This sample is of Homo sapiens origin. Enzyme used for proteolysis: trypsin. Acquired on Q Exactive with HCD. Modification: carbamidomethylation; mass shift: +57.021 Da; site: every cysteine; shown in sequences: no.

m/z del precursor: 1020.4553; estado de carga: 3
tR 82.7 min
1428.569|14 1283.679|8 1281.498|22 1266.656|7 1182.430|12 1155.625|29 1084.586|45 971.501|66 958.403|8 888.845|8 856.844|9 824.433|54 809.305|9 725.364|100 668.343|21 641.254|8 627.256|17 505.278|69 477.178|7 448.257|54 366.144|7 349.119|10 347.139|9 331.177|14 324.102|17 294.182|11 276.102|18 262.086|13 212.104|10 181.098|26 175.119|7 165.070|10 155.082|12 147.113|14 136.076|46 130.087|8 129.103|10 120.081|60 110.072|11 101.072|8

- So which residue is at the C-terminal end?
  Lysine, symbol K.

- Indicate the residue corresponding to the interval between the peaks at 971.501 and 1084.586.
  The step is 113.085; leucine or isoleucine (L/I) has residue mass 113.084 and matches it.

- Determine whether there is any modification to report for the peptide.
  The answer is yes: oxidation on M16.

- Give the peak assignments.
  147.113: y1 +K; 294.182: y2 +F; 448.257: y4 +PG; 505.278: y5 +G; 668.343: y6 +Y; 725.364: y7 +G; 824.433: y8 +V; 971.501: y9 +F; 1084.586: y10 +L; 1155.625: y11 +A; 1283.679: y12 +Q; 324.102: b2 +YC; 809.305: b7; 477.178: b9²⁺ +GS; 1182.430: b11 +DN; 1281.498: b12 +V; 641.254: b12²⁺; 1428.569: b13 +F; 888.845: b16²⁺ +SNM(ox); 129.103: y1-H2O; 130.087: y1-NH3; 1266.656: y12-NH3; 155.082: internal GP; 212.104: internal GPG; 262.086: internal NM(ox); 276.102: internal M(ox)Q; 347.139: internal M(ox)QA; 349.119: internal SNM(ox); 101.072: imm(Q); 110.072: imm(H); 120.081: imm(F); 136.076: imm(Y)

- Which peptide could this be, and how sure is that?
  #1 YCGSGFHGSDNVFSNM(ox)QALFVGYGPGFK: very high

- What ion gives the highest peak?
  The peak at m/z 725.364 is assigned to y7, which represents the last 7 residues (GYGPGFK), charge 1+.

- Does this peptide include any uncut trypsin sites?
  Missed cleavages: none.